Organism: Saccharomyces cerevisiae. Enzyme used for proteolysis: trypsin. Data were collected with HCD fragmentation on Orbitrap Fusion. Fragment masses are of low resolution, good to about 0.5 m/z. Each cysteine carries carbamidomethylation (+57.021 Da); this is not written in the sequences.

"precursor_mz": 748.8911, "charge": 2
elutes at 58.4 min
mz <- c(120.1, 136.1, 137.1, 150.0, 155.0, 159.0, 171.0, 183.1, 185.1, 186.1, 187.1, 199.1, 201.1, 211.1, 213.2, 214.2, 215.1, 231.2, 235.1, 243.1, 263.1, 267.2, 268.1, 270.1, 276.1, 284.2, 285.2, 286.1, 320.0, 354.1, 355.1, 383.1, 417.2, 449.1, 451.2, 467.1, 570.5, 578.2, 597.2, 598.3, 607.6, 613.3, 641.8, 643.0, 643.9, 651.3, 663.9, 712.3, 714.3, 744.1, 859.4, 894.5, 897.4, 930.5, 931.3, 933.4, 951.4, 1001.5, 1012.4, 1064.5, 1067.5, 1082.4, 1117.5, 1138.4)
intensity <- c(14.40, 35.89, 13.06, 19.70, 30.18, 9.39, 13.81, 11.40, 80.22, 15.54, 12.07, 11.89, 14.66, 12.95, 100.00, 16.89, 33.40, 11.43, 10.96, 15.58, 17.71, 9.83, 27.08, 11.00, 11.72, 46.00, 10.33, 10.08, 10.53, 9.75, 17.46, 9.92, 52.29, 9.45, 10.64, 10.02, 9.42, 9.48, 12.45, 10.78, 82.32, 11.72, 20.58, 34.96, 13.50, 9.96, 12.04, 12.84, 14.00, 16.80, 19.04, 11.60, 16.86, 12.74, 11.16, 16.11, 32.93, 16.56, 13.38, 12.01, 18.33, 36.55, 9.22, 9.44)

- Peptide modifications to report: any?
  Yes, the following: a heavy SILAC label on K14.

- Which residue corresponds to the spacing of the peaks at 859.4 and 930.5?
  It works out to 71.1, which fits alanine (A) (residue mass 71.0).

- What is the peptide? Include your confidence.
  VIAPDAAFDDVLDK[Label:13C(6)15N(2)], probability 99%

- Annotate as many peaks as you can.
  imm F at 120.1 | y1 at 155.0 | a2 at 185.1 | b2 at 213.2 | y2 at 270.1 | b3 at 284.2 | y3 at 383.1 | y5 at 597.2 | y11(2+) at 607.6 | y12(2+) at 643.0 | y6 at 712.3 | y7 at 859.4 | y8 at 930.5 | y9 at 1001.5

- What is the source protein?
  Sulfite reductase [NADPH] flavoprotein component (MET10, P39692), residues 216 to 229.

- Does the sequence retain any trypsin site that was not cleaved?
  Count: 0.